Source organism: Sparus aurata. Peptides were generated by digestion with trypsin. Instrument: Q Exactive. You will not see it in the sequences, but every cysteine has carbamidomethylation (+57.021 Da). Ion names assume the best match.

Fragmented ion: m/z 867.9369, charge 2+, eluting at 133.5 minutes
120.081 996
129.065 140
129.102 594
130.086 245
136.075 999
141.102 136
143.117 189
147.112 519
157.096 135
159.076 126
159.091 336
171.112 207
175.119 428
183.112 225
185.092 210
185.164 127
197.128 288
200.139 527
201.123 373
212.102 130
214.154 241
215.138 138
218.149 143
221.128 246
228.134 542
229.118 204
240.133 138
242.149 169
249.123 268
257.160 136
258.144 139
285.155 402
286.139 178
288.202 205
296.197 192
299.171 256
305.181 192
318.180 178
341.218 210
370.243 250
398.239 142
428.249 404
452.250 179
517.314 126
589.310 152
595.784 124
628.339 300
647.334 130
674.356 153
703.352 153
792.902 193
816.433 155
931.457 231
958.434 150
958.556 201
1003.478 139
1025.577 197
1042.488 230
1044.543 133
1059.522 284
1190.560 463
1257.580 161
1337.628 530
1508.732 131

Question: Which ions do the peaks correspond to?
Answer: 147.11 y1 +K, 218.15 y2 +A, 305.18 y3 +S, 452.25 y4 +F, 589.31 y5 +H, 703.35 y6 +N, 816.43 y7 +L, 931.46 y8 +D, 1059.52 y9 +Q, 1190.56 y10 +M, 595.78 y10^2, 1337.63 y11 +F, 129.07 b2 +GA, 228.13 b3 +V, 285.16 b4 +G, 398.24 b5 +L, 129.10 y1-18, 130.09 y1-17, 201.12 y2-17, 1042.49 y9-17, 200.14 a3, 257.16 a4, 370.24 a5, 143.12 AV-28 internal, 157.10 VG internal, 159.08 SA internal, 171.11 AV internal, 229.12 DL internal, 318.18 GLF internal, 341.22 AVGL internal, 120.08 Imm-F

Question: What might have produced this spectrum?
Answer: GAVGLFMQDLNHFSAK (almost certain, 99%)

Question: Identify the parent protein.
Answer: Biliverdin reductase A (blvra, A0A671UCA6), residues 241 to 256.

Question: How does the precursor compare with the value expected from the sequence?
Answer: The calculated value is m/z 867.9352, and the resulting error is +1.9 ppm.

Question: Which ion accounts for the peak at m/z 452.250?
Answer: Ion: y4. m/z: 452.250. Corresponds to the last 4 residues (FSAK), charge 1+.